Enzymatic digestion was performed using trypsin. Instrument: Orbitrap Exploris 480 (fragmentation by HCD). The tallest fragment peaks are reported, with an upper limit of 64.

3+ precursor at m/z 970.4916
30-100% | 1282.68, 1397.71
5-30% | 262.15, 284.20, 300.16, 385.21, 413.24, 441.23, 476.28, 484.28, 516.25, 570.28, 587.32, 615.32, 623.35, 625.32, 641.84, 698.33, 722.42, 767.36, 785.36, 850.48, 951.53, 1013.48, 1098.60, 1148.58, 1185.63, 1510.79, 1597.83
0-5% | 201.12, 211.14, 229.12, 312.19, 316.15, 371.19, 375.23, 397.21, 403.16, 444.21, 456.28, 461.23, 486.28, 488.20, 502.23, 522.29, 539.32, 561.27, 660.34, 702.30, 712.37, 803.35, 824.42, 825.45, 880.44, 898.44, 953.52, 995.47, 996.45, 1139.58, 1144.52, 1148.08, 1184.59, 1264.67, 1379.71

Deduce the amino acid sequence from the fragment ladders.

Since the precursor at m/z 970.4916 has charge 3+, its neutral mass is 2908.453 Da.

Reading from the C-terminal end, the y series starts at water plus a proton (19.018):
y2 262.15: +243.13 = a gap that fits D + K, or R + S (order open)
y3 375.23: +113.08 = L/I
y4 476.28: +101.05 = T
y5 623.35: +147.07 = F
y6 722.42: +99.07 = V
y7 850.48: +128.06 = Q
y8 951.53: +101.05 = T
y9 1098.60: +147.07 = F
y10 1185.63: +87.03 = S
y11 1282.68: +97.05 = P
y12 1397.71: +115.03 = D
y13 1510.79: +113.08 = L/I
y14 1597.83: +87.04 = S
Step from the final y ion to the whole peptide (MH+): 1311.63 = an unresolved gap

b series, reading in from the N-terminus, initial value a proton (1.007):
b(n) 284.20: +283.19 = an unresolved gap
b(n) 413.24: +129.04 = E
b(n) 484.28: +71.04 = A
b(n) 615.32: +131.04 = M
b(n) 712.37: +97.05 = P
b(n) 825.45: +113.08 = L/I
b(n) 1184.59: +359.14 = an unresolved gap

Between the cleavages of b 1184.59 and y 1597.83, by the precursor mass: 128.05 = Q

The steps fix <283.19>EAMPL<359.14>QSLDPSFTQVFTL<243.13>, where a mass stands for residues that they leave open. Read L as L or I.

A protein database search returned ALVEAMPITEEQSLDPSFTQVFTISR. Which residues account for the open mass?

283.19: ALV, 283.190 by calculation
359.14: TEE, 359.133 by calculation
243.13: SR, 243.133 by calculation
Total: 2908.453 Da calculated, 2908.453 Da from the precursor.

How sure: high
Matched peaks: SL internal = 201.12; PI internal = 211.14; VE internal = 229.12; y2 = 262.15; b3 = 284.20; VEA internal = 300.16; PIT internal = 312.19; SLD internal = 316.15; y3 = 375.23; b4 = 413.24; PITE internal = 441.23; QSLD internal = 444.21; a5 = 456.28; y4 = 476.28; b5 = 484.28; TEEQ internal = 488.20; PSFTQ internal = 561.27; PITEE internal = 570.28; b6 = 615.32; y5 = 623.35; y11++ = 641.84; PSFTQV internal = 660.34; PITEEQ internal = 698.33; b7 = 712.37; y6 = 722.42; b8 = 825.45; y7 = 850.48; y8 = 951.53; y9 = 1098.60; y20-NH3++ = 1139.58; y20++ = 1148.08; y20++ M+1 = 1148.58; b11 = 1184.59; y10 = 1185.63; y11-H2O = 1264.67; y11 = 1282.68; y12-H2O = 1379.71; y12 = 1397.71; y13 = 1510.79; y14 = 1597.83